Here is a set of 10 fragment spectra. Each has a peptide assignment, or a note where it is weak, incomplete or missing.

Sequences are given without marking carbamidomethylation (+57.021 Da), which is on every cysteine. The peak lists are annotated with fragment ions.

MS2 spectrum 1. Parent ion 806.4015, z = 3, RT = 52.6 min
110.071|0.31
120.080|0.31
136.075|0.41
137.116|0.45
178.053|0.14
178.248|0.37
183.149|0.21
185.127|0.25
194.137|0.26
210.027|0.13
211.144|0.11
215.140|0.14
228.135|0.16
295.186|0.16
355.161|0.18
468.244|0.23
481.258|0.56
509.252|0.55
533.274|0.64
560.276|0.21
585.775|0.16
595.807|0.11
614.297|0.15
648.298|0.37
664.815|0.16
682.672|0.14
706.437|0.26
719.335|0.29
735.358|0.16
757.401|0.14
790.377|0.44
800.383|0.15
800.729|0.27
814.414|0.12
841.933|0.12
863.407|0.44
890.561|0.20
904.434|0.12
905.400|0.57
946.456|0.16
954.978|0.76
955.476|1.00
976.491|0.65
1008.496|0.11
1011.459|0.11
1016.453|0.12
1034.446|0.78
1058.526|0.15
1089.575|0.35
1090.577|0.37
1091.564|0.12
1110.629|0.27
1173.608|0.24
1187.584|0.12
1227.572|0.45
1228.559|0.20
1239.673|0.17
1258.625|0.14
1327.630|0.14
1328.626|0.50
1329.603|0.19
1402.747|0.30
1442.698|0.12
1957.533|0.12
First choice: not identified

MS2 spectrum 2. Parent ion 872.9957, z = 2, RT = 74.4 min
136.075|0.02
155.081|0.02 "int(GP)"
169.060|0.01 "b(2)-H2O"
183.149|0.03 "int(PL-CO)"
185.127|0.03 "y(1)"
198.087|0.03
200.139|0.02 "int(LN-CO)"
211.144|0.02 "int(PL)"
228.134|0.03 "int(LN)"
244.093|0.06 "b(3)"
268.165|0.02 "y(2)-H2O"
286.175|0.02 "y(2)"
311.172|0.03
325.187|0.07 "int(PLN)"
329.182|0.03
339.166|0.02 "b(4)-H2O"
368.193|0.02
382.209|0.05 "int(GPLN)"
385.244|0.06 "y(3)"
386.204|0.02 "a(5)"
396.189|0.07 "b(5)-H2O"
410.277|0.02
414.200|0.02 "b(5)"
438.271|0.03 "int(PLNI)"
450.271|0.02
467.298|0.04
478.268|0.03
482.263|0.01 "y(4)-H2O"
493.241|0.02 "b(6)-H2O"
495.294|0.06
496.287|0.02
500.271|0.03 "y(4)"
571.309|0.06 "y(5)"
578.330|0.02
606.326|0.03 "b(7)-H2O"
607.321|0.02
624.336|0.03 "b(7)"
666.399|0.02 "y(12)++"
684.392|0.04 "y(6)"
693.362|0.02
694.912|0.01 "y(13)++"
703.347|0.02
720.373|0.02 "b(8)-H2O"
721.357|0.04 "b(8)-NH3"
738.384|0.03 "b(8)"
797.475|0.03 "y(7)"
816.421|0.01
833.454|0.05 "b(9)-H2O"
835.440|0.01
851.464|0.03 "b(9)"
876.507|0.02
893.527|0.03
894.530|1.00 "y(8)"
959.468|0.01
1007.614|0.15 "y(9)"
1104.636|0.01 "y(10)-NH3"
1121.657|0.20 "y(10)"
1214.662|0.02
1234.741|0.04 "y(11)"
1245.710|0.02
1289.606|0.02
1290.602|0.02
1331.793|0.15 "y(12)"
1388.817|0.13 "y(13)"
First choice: EGGLGPLNIPLLADVTR(+10.01)
Conf.: 0.99
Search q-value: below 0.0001; Order taken from the database: E1-G3

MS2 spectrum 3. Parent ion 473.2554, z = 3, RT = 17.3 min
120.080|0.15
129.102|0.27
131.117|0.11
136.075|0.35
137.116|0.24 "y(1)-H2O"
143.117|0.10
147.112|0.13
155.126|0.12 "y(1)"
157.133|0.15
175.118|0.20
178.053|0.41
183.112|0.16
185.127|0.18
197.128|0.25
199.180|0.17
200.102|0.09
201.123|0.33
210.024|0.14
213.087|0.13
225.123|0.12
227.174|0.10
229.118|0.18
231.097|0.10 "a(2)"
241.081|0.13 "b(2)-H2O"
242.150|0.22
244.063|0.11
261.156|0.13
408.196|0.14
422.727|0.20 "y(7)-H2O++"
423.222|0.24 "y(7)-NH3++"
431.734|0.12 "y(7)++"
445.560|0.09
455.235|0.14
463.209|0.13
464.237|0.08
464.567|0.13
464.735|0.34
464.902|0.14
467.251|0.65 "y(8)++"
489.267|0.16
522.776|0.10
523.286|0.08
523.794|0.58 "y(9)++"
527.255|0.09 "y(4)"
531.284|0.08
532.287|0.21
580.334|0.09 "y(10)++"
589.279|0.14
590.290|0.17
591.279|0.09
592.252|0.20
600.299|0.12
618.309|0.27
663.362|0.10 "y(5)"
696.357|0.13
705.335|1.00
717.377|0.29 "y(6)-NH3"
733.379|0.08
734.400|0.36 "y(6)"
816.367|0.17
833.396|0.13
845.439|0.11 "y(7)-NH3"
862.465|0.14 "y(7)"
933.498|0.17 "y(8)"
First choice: EEILAQAK(+8.01)ENEK(+8.01)
Conf.: 0.99
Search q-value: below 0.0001; Order taken from the database: E9-E11

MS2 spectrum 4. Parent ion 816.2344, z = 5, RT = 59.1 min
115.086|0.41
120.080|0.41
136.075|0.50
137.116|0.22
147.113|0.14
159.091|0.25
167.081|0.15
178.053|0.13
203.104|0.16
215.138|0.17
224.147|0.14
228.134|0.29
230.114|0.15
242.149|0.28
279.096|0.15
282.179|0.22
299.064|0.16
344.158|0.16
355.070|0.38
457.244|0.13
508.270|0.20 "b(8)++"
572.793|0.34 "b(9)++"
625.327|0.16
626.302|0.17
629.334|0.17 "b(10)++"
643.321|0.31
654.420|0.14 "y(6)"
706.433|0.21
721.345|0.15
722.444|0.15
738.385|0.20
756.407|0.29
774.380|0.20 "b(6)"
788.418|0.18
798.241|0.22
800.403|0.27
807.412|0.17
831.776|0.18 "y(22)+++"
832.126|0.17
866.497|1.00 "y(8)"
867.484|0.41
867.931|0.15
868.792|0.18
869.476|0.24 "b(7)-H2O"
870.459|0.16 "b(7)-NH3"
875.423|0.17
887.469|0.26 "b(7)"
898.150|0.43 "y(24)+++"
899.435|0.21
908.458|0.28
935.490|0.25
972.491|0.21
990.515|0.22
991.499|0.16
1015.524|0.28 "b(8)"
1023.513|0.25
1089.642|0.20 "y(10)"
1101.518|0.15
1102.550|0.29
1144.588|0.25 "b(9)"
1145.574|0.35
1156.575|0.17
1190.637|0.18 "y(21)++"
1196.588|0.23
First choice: K(+8.01)LHEEEIQELQAQIQEQHVQIDVDVSK(+8.01)PDLTAALR(+10.01)
Conf.: 0.90
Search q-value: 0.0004; Order taken from the database: K1-E6, A12-Q13, Q15-V25, S26-K27, P28-D29, L30-R35

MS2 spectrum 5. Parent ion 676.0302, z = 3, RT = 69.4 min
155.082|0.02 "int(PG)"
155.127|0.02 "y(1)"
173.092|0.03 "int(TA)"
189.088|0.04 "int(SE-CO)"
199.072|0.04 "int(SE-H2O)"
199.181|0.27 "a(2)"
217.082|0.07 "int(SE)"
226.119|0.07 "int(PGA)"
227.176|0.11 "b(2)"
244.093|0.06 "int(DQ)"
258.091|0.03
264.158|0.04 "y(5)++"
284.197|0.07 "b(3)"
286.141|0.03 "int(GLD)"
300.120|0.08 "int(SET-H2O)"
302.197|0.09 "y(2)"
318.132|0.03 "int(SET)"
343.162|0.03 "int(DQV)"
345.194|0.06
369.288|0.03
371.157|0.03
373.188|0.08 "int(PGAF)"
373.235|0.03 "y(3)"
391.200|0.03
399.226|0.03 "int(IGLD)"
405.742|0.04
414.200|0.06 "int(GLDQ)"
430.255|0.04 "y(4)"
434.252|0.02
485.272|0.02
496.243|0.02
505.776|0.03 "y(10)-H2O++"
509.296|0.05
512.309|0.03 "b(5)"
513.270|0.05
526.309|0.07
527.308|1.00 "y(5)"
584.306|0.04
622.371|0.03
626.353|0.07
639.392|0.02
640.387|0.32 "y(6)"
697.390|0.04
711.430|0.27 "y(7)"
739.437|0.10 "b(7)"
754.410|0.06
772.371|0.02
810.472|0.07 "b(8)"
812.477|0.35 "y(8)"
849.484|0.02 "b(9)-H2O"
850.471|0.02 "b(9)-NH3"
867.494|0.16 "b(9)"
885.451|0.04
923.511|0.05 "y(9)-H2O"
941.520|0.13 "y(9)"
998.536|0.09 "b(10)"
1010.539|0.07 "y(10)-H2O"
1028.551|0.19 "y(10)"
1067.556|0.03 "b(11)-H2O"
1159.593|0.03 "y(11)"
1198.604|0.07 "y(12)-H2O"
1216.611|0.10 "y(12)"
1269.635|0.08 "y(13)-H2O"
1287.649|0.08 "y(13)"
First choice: IIGLDQVAGMSETALPGAFK(+8.01)
Conf.: 0.99
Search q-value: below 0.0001; Order taken from the database: L4-D5, Q6-V7

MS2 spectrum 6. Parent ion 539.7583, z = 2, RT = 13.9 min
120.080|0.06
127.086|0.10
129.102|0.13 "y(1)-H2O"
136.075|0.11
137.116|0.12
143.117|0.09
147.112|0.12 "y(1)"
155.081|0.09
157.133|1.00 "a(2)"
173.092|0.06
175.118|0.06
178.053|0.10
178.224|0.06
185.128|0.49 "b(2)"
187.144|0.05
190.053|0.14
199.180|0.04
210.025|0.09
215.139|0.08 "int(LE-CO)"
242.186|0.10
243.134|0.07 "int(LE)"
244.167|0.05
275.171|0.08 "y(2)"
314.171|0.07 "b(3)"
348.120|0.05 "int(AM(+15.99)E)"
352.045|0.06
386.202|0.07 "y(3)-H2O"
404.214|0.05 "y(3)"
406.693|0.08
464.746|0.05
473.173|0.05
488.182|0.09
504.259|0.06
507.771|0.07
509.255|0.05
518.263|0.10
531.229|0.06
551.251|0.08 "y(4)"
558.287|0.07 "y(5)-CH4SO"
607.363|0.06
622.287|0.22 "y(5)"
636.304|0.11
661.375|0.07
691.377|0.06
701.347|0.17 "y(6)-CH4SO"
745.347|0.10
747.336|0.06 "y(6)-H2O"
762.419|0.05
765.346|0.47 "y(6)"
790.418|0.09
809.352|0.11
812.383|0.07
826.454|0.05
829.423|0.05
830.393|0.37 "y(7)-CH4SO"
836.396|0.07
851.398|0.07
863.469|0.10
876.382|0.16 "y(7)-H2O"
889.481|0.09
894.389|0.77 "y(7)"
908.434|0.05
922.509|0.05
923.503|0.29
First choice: ALEE(+14.02)AM(+15.99)EQK
Conf.: 0.90
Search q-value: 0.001; Order taken from the database: A1-L2

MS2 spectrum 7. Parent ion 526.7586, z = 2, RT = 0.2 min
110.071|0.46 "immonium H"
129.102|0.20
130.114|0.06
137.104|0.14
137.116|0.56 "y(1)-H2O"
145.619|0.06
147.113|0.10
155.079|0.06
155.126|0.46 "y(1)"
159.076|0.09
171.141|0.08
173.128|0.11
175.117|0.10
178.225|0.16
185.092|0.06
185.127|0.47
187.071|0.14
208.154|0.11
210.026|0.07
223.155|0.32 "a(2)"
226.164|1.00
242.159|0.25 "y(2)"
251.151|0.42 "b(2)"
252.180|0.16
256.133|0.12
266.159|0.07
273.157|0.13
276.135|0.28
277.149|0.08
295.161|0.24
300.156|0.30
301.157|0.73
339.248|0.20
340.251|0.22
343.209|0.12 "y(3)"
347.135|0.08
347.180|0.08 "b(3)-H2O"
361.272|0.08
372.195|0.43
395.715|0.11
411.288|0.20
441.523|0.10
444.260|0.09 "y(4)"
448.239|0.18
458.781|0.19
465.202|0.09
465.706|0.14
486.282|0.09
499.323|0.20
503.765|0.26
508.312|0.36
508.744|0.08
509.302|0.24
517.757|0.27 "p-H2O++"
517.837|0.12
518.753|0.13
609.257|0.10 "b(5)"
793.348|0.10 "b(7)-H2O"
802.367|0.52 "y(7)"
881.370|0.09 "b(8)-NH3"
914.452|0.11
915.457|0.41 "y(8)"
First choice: HLNDETTSK(+8.01)
Conf.: 0.99
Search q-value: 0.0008; Order taken from the database: N3-E5

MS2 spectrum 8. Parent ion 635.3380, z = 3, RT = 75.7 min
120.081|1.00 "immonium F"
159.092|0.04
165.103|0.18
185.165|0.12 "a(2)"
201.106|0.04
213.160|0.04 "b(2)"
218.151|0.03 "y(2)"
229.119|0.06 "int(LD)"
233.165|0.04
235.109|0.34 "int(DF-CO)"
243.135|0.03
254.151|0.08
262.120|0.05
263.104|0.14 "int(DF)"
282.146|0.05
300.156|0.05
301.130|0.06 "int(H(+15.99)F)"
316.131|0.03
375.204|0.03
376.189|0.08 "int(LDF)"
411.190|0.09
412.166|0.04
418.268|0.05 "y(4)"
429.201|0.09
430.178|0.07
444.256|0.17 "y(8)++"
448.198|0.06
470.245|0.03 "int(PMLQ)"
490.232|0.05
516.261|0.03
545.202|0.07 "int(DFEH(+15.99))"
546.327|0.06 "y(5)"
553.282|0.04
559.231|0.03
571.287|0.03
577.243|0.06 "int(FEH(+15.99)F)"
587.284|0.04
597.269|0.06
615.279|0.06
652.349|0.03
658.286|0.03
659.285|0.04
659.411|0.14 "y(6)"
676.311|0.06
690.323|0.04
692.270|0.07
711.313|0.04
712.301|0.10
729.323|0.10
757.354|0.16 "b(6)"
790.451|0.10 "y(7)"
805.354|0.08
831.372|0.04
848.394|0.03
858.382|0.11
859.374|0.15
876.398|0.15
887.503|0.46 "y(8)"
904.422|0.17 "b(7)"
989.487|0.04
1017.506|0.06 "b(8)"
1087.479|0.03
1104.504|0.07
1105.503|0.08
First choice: VLDFEH(+15.99)FLPMLQTVAK
Conf.: 0.70
Not ruled out: something unlisted (prob. 0.30)

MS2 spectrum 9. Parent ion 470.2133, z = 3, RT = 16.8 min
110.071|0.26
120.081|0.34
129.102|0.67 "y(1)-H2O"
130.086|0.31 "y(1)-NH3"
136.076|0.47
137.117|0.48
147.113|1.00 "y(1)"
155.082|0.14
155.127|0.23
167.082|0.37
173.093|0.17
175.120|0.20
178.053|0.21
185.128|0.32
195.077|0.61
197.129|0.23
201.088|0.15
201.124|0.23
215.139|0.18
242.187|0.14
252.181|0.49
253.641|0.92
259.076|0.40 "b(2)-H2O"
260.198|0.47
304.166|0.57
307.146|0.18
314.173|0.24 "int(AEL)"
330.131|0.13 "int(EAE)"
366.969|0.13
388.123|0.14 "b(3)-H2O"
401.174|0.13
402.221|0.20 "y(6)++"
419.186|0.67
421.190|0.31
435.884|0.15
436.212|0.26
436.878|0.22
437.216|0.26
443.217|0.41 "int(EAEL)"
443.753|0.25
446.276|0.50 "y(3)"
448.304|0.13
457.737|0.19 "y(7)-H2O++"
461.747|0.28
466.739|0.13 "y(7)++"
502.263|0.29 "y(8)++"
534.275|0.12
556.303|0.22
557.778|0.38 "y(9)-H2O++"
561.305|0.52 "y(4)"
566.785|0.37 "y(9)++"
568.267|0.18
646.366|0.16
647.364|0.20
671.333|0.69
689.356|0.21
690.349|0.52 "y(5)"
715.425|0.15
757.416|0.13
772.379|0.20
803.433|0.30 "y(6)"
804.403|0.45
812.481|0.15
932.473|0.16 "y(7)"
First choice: EM(+15.99)EAELEDE(+14.02)RK
Conf.: 0.55
Not ruled out: EM(+15.99)EAELEDER(+14.02)K (prob. 0.30)

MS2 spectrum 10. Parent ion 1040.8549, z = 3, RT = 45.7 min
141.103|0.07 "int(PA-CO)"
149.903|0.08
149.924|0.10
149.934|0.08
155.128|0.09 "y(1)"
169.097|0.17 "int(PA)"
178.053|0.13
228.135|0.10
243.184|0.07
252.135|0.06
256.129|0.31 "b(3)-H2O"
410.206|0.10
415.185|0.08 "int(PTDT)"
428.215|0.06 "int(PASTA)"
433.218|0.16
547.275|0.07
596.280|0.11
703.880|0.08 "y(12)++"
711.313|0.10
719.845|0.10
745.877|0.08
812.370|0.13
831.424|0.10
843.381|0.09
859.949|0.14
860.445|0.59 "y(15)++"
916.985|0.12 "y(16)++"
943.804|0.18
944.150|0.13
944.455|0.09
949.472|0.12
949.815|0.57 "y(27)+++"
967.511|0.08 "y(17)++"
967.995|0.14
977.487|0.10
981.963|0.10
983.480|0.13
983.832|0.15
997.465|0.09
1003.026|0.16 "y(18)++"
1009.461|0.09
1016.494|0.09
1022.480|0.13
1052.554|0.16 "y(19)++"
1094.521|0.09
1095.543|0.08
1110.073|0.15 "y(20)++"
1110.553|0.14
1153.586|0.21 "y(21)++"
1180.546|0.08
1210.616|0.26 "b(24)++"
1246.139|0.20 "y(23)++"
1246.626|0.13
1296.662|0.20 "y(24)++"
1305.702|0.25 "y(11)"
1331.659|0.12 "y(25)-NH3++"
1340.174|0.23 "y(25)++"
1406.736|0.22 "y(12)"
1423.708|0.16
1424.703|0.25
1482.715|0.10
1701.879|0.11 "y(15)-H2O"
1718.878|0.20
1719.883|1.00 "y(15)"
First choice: ATTPASTANSDVATIPTDTPLK(+8.01)EENEGFVK(+8.01)
Conf.: 0.90
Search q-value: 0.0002; Order taken from the database: A1-T3, P4-A5, A8-N9, P16-D18, P20-E24, N25-V29

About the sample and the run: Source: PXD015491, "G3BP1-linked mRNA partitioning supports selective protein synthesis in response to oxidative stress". Sample species: Homo sapiens. Sample conditions: strain: PC-3; material: cells; extract: streptavidin pull-down of APEX-biotinylated proteins; silac mix: light empty-vector APEX control and heavy APEX-G3BP1. Proteins were cut into peptides with trypsin. These are HCD spectra acquired on Orbitrap Fusion Lumos.